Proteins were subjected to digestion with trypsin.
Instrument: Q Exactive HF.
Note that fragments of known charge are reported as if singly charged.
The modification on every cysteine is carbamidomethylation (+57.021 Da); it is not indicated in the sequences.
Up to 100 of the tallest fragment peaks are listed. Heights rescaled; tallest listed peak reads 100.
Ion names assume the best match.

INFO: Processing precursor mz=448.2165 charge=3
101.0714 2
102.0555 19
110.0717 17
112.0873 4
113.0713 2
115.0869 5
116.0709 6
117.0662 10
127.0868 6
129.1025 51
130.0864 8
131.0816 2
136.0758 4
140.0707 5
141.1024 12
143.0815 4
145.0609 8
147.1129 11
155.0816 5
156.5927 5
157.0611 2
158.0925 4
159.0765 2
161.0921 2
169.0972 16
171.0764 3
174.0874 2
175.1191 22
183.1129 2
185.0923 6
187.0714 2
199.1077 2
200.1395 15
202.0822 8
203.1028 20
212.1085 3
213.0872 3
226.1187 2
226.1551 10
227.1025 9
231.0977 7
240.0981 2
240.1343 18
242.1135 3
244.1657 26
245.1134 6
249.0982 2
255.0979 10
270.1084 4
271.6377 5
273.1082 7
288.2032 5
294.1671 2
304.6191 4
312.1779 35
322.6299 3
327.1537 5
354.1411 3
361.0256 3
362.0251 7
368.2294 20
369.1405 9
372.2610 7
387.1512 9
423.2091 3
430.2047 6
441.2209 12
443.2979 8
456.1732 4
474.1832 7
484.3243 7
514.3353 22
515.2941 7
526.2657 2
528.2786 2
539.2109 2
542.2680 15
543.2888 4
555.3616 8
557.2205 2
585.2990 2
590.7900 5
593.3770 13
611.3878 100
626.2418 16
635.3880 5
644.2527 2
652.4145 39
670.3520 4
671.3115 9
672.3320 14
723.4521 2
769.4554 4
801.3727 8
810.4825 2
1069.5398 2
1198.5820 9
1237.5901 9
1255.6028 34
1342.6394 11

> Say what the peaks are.
m/z 312.1779: y2
m/z 1255.6028: y10
m/z 175.1191: y1
m/z 102.0555: Imm-E
m/z 110.0717: Imm-H
m/z 542.2680: y4
m/z 672.3320: b6
m/z 441.2209: y3
m/z 1342.6394: parent
m/z 117.0662: a2
m/z 671.3115: y5
m/z 1237.5901: y10-H2O
m/z 1198.5820: y9
m/z 145.0609: b2
m/z 801.3727: b7
m/z 515.2941: a5
m/z 430.2047: b4
m/z 271.6377: y4++
m/z 156.5927: y2++
m/z 590.7900: y9-H2O++
m/z 327.1537: y5-H2O++
m/z 543.2888: b5
m/z 158.0925: y1-NH3
m/z 112.0873: Imm-R-NH3
m/z 423.2091: y3-H2O
m/z 212.1085: y3-H2O++
m/z 294.1671: y2-H2O
m/z 1069.5398: y8
m/z 528.2786: int. ERLE
m/z 526.2657: b5-NH3

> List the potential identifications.
* SGERLEETEHR - 99%